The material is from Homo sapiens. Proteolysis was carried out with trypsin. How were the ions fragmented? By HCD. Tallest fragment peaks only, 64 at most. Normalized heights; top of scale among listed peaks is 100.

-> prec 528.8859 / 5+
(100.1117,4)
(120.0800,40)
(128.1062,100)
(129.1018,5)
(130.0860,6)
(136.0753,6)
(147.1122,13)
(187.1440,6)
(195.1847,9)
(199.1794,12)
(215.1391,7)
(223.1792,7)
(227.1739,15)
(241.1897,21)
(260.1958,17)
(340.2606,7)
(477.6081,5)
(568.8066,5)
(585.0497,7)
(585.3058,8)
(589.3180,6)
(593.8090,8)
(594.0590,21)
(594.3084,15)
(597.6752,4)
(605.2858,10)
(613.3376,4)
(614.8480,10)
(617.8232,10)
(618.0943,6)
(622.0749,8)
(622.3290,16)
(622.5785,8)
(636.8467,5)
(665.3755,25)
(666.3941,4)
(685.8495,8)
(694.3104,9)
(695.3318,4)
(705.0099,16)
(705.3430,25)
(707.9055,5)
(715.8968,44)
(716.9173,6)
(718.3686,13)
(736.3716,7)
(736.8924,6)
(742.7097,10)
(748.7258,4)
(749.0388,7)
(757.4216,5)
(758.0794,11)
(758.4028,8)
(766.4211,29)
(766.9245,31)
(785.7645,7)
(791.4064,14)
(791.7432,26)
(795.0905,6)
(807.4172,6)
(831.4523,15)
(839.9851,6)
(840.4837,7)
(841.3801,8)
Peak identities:
147.1122 y1
260.1958 y2
614.8480 y10²⁺
665.3755 y11²⁺
715.8968 y12²⁺
766.4211 y13²⁺
589.3180 y15³⁺
791.4064 y20³⁺
129.1018 y1-H2O
130.0860 y1-NH3
757.4216 y13-H2O²⁺
831.4523 y14-NH3²⁺
128.1062 a1
241.1897 a2
187.1440 int. LT-CO
215.1391 int. LT
120.0800 immonium F
136.0753 immonium Y
766.9245 y13²⁺ M+1
791.7432 y20³⁺ M+1
Rank 1: (ac)-ILTERGYSFTTTAEREIVRDIK
Conf.: fairly confident, 90%
Other possibilities: none found
Elemental formula: C116H190N32O38
Matched intensity: 53%
Cleavages seen: 8 of 21